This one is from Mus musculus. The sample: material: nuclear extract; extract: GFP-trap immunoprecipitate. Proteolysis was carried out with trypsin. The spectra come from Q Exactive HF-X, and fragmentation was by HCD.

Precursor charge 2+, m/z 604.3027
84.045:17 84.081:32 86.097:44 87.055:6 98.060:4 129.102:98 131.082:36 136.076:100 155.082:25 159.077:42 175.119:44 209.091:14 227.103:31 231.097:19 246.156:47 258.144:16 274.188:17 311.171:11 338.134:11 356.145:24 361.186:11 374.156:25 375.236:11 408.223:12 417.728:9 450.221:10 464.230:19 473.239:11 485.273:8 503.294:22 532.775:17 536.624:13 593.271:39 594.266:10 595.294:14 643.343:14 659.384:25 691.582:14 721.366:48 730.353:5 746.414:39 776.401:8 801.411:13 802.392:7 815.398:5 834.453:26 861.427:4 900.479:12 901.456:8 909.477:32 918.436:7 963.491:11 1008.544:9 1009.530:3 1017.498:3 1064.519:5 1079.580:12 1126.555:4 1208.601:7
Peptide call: (ac)-TTELKETMGR
P(correct): 99%
Lower-ranked matches: none in contention
Elemental formula: C49H86N14O19S; Theoretical neutral mass: 1206.5914 Da; Mass error: -0.5 ppm; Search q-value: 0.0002; Protein match: Zinc finger protein 105 (Zfp105, G3X9I0); Taxon: Mus musculus
Peak annotations: y1 (175.12), y4 (464.23), y5 (593.27), y6 (721.37), y6++ (361.19), y7 (834.45), y7++ (417.73), y8 (963.49), y9++ (532.78), b3 (374.16), b2-H2O (227.10), b3-H2O (356.15), parent-H2O++ (595.29), immonium E-H2O (84.05), immonium K-NH3 (84.08), immonium L/I (86.10)
Apparently also in the isolation window: SAVTGGKEAVYSGVQSLR, charge 3, m/z 603.66; its peaks: b2 (159.08), b3 (258.14), y3 (375.24), b6 (473.24), y4 (503.29), y6 (659.38), y7 (746.41), b9 (801.41), b10 (900.48), y8 (909.48), y9 (1008.54), y10 (1079.58)